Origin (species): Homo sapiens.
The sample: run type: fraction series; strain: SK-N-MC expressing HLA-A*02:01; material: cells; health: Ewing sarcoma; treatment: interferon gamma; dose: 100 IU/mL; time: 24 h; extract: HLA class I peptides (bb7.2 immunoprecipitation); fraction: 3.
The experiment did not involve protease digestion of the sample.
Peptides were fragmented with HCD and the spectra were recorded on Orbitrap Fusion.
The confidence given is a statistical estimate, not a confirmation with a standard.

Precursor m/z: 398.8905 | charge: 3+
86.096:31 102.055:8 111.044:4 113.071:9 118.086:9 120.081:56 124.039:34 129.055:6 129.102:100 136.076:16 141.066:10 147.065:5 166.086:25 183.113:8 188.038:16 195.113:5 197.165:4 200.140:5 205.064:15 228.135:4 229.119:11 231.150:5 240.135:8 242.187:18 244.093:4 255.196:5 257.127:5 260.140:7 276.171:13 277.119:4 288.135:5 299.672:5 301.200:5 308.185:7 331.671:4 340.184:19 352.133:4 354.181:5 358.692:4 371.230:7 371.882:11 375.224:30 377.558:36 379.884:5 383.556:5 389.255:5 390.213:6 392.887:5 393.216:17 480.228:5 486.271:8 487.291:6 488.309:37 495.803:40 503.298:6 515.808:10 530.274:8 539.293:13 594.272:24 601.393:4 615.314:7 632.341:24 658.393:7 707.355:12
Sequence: GM(ox)FKNLLKEV
P(correct): 99%
Modifications: oxidation on M2; Chemical formula: C54H91N13O15S; Bond coverage: 8 of 9; Protein match: DNA-directed RNA polymerase II subunit RPB2 (POLR2B, P30876); Protein positions: 406-415; Species: Homo sapiens; Observed mass: 1193.650 Da; Residues the ladder does not order: K8-E9
Marked peaks:
86.096 31 Imm-L/I
102.055 8 Imm-E
111.044 4 ?
113.071 9 ?
118.086 9 y1+
120.081 56 Imm-F
124.039 34 ?
129.055 6 ?
129.102 100 ?
136.076 16 ?
141.066 10 b2-CH4SO+
147.065 5 ?
166.086 25 ?
183.113 8 ?
188.038 16 ?
195.113 5 ?
197.165 4 ?
200.140 5 ?
205.064 15 b2+
228.135 4 ?
229.119 11 y2-H2O+
231.150 5 ?
240.135 8 ?
242.187 18 ?
244.093 4 ?
255.196 5 ?
257.127 5 ?
260.140 7 ?
276.171 13 ?
277.119 4 ?
288.135 5 b3-CH4SO+
299.672 5 ?
301.200 5 y5++
308.185 7 ?
331.671 4 ?
340.184 19 ?
352.133 4 b3+
354.181 5 b6++
358.692 4 ?
371.230 7 LKE internal
371.882 11 ?
375.224 30 y3+
377.558 36 precursor-CH4SO+++
379.884 5 y9+++
383.556 5 ?
389.255 5 ?
390.213 6 FKN internal
392.887 5 precursor-H2O+++
393.216 17 precursor-NH3+++
480.228 5 b4+
486.271 8 ?
487.291 6 y8-NH3++
488.309 37 y4+
495.803 40 y8++
503.298 6 FKNL internal
515.808 10 ?
530.274 8 b5-CH4SO+
539.293 13 b9++
594.272 24 b5+
601.393 4 y5+
615.314 7 ?
632.341 24 ?
658.393 7 ?
707.355 12 b6+